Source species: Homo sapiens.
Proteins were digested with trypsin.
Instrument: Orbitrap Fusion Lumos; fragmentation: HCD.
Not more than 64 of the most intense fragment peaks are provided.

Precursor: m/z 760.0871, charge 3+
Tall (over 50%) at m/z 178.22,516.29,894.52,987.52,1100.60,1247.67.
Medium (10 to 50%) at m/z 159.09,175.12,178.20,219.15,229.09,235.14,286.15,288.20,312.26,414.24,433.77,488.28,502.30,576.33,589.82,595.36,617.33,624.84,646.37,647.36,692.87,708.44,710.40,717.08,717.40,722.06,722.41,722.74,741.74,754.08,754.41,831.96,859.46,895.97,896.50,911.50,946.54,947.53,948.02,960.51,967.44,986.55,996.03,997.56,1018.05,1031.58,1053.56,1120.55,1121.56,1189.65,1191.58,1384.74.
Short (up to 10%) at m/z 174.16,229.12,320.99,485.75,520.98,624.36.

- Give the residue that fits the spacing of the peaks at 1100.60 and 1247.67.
  They sit 147.07 apart, and that matches phenylalanine (F) (residue mass 147.07).

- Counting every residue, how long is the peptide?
  17 residues in total.

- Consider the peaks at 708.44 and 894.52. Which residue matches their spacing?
  The two peaks differ by 186.08; this matches tryptophan (W), residue mass 186.08.

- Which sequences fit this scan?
  ERVPILWHFLQK[GG]EAELR (98%)

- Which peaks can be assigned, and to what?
  immonium W 159.09; y1 175.12; b2 286.15; y2 288.20; y7-NH3^2 485.75; y4 488.28; b8^2 516.29; b9^2 589.82; b5 595.36; y5 617.33; b10^2 646.37; y10^2 692.87; b6 708.44; b11^2 710.40; precursor-H2O^3 754.08; precursor-NH3^3 754.41; y6 859.46; b7 894.52; y14^2 947.53; y7 987.52; b15^2 996.03; b8 1031.58; y8 1100.60; y9 1247.67; y10 1384.74

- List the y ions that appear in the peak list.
  y1, y2, y4, y5, y6, y7, y8, y9, y10 and y14.

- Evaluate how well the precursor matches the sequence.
  The calculated m/z is 760.0867, so the error is +0.5 ppm.

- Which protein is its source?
  E3 ubiquitin-protein ligase RNF213 (RNF213, Q63HN8), residues 4763 to 4779.

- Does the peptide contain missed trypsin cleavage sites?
  The chain stayed uncut after R2, which makes 1.